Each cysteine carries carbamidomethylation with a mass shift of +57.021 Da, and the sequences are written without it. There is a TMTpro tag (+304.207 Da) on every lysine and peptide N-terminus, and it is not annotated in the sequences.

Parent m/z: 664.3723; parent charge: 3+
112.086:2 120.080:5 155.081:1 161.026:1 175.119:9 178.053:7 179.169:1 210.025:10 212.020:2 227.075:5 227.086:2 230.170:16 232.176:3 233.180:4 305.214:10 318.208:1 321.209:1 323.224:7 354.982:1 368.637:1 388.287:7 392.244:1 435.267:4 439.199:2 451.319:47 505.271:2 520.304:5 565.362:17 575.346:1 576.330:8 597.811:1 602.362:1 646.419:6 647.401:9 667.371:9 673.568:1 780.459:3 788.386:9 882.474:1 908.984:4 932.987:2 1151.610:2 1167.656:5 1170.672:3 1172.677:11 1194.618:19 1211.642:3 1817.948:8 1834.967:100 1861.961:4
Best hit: SGAFIPGIRPGEQTTR [90%]
Mods: only the fixed ones
Share of listed intensity explained: 20%
Bond coverage: 7 of 15
Precursor neutral mass: 1990.095 Da
Order not fixed by the main ion series: G2-A3, P6-R9, P10-E12, Q13-T15
Annotated peaks:
| m/z | ion |
|---|---|
| 1194.618 | y11-NH3 |
| 305.214 | tag ion |
| 667.371 | b4 |
| 175.119 | y1 |
| 788.386 | y7 |
| 120.080 | imm(F) |
| 520.304 | b3 |
| 780.459 | b5 |
| 1211.642 | y11 |
| 505.271 | y4 |
| 112.086 | imm(R-NH3) |
| 597.811 | y11-NH3++ |
| 392.244 | b1 |
| 602.362 | b9++ |

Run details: The peptides come from proteins digested with trypsin. Run on Orbitrap Exploris 480. The peak lists were processed by MaxQuant, which moves fragments of known charge to their 1+ m/z.